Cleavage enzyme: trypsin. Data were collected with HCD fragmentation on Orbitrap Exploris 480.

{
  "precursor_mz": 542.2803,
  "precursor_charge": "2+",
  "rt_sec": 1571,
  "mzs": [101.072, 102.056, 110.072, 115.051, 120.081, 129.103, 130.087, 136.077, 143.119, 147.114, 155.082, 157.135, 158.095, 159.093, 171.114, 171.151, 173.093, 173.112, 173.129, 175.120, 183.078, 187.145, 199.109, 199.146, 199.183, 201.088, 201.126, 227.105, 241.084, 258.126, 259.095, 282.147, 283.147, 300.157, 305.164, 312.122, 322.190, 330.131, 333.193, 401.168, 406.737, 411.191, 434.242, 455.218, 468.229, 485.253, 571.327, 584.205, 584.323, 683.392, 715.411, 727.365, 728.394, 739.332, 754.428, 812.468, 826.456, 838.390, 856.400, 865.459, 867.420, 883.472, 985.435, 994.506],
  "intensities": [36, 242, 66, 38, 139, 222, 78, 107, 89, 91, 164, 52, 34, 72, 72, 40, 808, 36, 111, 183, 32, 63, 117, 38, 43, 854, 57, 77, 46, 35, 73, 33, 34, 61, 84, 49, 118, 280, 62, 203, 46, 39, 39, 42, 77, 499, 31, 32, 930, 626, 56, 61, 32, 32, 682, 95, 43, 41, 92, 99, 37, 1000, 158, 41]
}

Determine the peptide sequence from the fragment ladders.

Given a precursor m/z of 542.2803 and a charge of 2+, the neutral mass equals 1082.546 Da.

y ladder from the C-terminus, baseline water + proton = 19.018:
y1 175.120: +156.102 = R
y2 322.190: +147.070 = F
y3 485.253: +163.063 = Y
y4 584.323: +99.070 = V
y5 683.392: +99.069 = V
y6 754.428: +71.036 = A
y7 883.472: +129.044 = E
MH+ - last y ion: 200.08 = perhaps A + E, or C + P (order unknown)

Take a proton (1.007) as the start and read the b series from the N-terminus:
b2 201.088: +200.081 = perhaps A + E, or C + P (order unknown)
b3 330.131: +129.043 = E
b4 401.168: +71.037 = A

Sequence with mass gaps: {200.081}EAVVYFR.

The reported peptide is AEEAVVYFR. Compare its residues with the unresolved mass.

200.081: AE, 200.080 by calculation
The whole peptide comes to 1082.540 Da, against 1082.546 measured.

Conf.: 99%
Annotated peaks: 883.472 y7 | 584.323 y4 | 201.088 b2 | 173.093 a2 | 754.428 y6 | 683.392 y5 | 485.253 y3 | 330.131 b3 | 102.056 immonium E | 401.168 b4 | 175.120 y1 | 120.081 immonium F | 322.190 y2 | 136.077 immonium Y | 865.459 y7-H2O | 143.119 internal AV-CO | 305.164 y2-NH3 | 468.229 y3-NH3 | 259.095 internal EE | 171.114 internal AV | 300.157 internal EAV | 312.122 b3-H2O | 241.084 internal EE-H2O | 994.506 y8-H2O | 171.151 internal VV-CO | 199.146 internal VV | 158.095 y1-NH3 | 282.147 internal EAV-H2O | 183.078 b2-H2O